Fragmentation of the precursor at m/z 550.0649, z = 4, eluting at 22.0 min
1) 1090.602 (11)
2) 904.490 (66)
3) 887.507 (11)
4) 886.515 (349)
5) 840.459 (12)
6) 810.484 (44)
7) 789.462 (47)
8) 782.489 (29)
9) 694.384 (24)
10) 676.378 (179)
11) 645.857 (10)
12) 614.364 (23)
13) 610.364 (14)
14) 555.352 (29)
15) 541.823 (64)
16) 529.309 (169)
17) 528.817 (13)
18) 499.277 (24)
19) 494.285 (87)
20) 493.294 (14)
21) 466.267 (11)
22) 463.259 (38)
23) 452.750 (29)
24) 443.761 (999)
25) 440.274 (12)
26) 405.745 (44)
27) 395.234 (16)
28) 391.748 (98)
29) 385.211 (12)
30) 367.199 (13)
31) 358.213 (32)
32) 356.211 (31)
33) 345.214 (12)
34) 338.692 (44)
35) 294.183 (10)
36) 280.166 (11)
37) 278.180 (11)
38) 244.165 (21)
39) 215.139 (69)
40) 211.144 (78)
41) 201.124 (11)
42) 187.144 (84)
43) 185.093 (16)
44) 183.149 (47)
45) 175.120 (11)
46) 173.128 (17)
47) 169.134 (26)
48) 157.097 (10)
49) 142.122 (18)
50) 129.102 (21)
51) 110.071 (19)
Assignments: imm(H) = 110.071 | y1-H2O = 129.102 | a2 = 173.128 | b2 = 201.124 | y2 = 244.165 | y5(2+) = 278.180 | y3 = 345.214 | b6(2+) = 356.211 | b7(2+) = 405.745 | y8(2+) = 452.750 | y13(3+) = 463.259 | y5 = 555.352 | b5 = 614.364 | y12(2+) = 645.857 | y13(2+) = 694.384 | a7 = 782.489 | b7 = 810.484 | y8 = 904.490 | y10 = 1090.602
Top candidate: SIRKEPVPSLSVPDHPLTPK
Chance of being right: 85%
Next best: something unlisted, 15%
Elemental formula: C99H165N27O29
Calculated monoisotopic mass: 2196.2267 Da
Mass error: +1.7 ppm
Protein: Sugar transferase (Amuc_2080, B2UPB8)
Organism: Akkermansia muciniphila
Precursor neutral mass: 2196.230 Da
Looks chimeric with: LTPLFPKER, 2+, precursor 550.83. Ions: y1 = 175.120 | b2 = 215.139 | y4 = 529.309 | y5 = 676.378 | y6 = 789.462 | y7 = 886.515

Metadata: Species of origin: Akkermansia muciniphila ATCC BAA-835. Conditions of this sample: strain: MucT (ATCC BAA-835); material: cells; medium: basal medium; treatment: vehicle control; time: 12 h. Enzymatic digestion was performed using trypsin. Instrument: Orbitrap Exploris 480 (fragmentation by HCD).